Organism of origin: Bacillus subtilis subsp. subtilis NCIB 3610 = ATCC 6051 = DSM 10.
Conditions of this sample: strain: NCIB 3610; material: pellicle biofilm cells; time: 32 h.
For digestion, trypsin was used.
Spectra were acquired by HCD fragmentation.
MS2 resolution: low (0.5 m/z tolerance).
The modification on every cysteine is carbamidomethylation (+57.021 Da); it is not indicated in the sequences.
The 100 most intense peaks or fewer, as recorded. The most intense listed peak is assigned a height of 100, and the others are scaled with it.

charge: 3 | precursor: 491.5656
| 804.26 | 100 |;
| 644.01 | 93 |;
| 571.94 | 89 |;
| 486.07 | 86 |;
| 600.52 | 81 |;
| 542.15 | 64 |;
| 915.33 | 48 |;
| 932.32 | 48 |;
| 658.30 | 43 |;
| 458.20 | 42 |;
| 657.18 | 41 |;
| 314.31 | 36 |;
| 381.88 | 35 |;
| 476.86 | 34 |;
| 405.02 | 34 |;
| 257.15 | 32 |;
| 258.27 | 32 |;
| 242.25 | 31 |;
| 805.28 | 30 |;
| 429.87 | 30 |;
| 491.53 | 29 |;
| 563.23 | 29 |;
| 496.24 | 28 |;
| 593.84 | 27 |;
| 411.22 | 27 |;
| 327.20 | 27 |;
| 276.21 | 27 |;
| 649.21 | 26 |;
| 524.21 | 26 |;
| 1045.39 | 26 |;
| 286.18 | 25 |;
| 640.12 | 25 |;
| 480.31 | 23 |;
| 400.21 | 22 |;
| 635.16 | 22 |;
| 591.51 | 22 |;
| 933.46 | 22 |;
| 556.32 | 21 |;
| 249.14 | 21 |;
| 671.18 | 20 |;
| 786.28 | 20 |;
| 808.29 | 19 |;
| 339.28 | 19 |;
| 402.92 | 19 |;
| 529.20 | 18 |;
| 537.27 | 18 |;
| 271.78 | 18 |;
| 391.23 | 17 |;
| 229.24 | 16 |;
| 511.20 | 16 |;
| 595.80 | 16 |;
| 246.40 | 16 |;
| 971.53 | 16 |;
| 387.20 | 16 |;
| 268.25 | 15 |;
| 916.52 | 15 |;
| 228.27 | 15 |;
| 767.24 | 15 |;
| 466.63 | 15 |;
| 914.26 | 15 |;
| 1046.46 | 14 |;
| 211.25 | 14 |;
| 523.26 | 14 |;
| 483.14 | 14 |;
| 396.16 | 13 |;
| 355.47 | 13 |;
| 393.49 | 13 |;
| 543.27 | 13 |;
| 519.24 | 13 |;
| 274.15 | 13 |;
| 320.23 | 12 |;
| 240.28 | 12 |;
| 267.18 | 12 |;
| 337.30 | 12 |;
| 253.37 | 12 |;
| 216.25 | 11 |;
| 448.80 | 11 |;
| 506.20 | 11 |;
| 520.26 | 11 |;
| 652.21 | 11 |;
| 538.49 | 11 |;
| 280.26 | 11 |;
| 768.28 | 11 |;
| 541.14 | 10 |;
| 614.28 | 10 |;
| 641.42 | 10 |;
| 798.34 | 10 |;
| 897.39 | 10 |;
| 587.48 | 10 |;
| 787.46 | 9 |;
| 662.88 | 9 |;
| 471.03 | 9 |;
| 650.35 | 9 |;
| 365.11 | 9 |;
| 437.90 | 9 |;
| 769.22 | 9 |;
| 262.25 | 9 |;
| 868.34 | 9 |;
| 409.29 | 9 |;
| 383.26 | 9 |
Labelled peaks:
- 276.21: y2
- 405.02: y3
- 542.15: y4
- 657.18: y5
- 804.26: y6
- 932.32: y7
- 1045.39: y8
- 571.94: y9^2
- 600.52: y10^2
- 644.01: y11^2
- 541.14: b5
- 798.34: b7-H2O
- 466.63: y7^2 or b8^2
- 523.26: y8^2 or b5-H2O
- 543.27: y4 isotope
- 805.28: y6 isotope
- 933.46: y7 isotope
- 1046.46: y8 isotope
First choice: WSGPLQFDHEEK (confident)
Modified residues: none; Molecular formula: C67H93N17O21; Calculated monoisotopic mass: 1471.6732 Da; Precursor error: +1.2 ppm; Intensity explained: 32%; Cleavages seen: 10 of 11; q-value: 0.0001